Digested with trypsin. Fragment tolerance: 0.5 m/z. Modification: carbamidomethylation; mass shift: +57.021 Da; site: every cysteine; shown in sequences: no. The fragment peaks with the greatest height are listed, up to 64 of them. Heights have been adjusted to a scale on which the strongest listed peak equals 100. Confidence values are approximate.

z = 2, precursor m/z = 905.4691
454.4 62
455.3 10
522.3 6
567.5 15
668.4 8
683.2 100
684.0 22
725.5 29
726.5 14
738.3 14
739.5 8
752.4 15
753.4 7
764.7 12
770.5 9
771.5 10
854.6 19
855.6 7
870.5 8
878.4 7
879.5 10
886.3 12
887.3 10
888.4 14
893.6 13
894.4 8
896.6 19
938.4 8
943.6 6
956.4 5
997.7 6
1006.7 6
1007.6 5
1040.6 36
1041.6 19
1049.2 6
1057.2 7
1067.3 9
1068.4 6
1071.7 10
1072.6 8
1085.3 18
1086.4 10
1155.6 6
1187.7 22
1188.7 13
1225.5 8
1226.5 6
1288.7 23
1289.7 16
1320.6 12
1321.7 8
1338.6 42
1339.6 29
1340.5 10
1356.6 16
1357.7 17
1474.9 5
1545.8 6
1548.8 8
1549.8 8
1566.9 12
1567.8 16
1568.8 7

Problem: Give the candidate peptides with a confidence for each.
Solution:
1. TYAWTFWEGTIPLPK (0.90)

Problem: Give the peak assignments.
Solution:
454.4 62 y4
455.3 10 y4+i
522.3 6 b4
567.5 15 y5
668.4 8 y6
683.2 100 none
684.0 22 none
725.5 29 y7
726.5 14 y7+i
738.3 14 none
739.5 8 none
752.4 15 b6-H2O
753.4 7 none
764.7 12 none
770.5 9 b6
771.5 10 none
854.6 19 y8
855.6 7 y8+i
870.5 8 none
878.4 7 none
879.5 10 none
886.3 12 none
887.3 10 none
888.4 14 none
893.6 13 none
894.4 8 none
896.6 19 p-H2O²⁺
938.4 8 b7-H2O
943.6 6 none
956.4 5 b7
997.7 6 none
1006.7 6 none
1007.6 5 none
1040.6 36 y9
1041.6 19 y9+i
1049.2 6 none
1057.2 7 none
1067.3 9 none
1068.4 6 none
1071.7 10 none
1072.6 8 none
1085.3 18 b8
1086.4 10 b8+i
1155.6 6 none
1187.7 22 y10
1188.7 13 y10+i
1225.5 8 b10-H2O
1226.5 6 b10-H2O+i
1288.7 23 y11
1289.7 16 y11+i
1320.6 12 none
1321.7 8 none
1338.6 42 b11-H2O
1339.6 29 b11-H2O+i
1340.5 10 none
1356.6 16 b11
1357.7 17 b11+i
1474.9 5 y12
1545.8 6 y13
1548.8 8 b13-H2O
1549.8 8 b13-H2O+i
1566.9 12 b13
1567.8 16 none
1568.8 7 none